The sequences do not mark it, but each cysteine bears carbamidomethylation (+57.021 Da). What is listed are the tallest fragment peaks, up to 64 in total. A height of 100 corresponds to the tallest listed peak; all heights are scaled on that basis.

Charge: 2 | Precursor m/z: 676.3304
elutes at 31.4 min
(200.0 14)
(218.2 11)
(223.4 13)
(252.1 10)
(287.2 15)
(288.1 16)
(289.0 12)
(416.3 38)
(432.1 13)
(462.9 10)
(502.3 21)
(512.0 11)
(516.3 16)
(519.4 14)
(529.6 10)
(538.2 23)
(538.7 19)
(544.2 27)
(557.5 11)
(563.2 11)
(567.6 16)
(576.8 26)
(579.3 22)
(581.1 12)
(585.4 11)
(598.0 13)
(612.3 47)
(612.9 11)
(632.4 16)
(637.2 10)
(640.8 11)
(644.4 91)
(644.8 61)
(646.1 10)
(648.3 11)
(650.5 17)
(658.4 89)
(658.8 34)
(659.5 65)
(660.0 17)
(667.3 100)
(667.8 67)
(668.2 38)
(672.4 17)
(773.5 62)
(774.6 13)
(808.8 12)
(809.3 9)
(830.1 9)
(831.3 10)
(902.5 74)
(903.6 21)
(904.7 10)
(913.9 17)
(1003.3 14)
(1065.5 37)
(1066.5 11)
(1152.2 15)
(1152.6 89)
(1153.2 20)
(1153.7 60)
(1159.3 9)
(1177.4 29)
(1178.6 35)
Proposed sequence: AQSYETQQQLR
Conf.: firm
PTMs: none
Molecular formula: C56H90N18O21
Precursor mass error: -4.8 ppm
Bond coverage: 10 of 10
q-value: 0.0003
Organism: Prymnesium parvum
Precursor neutral mass: 1350.646 Da
Labelled peaks: b2+ (200.0) | b3+ (287.2) | y2+ (288.1) | y3+ (416.3) | b4-H2O+ (432.1) | y4+ (544.2) | y9++ (576.8) | b5+ (579.3) | y10++ (640.8) | precursor-H2O++ (667.3) | y5+ (672.4) | y6+ (773.5) | y6+ 13C (774.6) | y7+ (902.5) | y7+ 13C (903.6) | y8+ (1065.5) | y8+ 13C (1066.5) | y9+ (1152.6) | b10+ (1177.4)

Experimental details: This sample is of Prymnesium parvum origin. The sample: strain: 12B1; material: lyophilized cell pellet; extract: tryptic peptides (urea/SDS lysate). Enzyme: trypsin. The instrument was Orbitrap Fusion, and the fragmentation method was CID. Fragment tolerance: 0.5 m/z.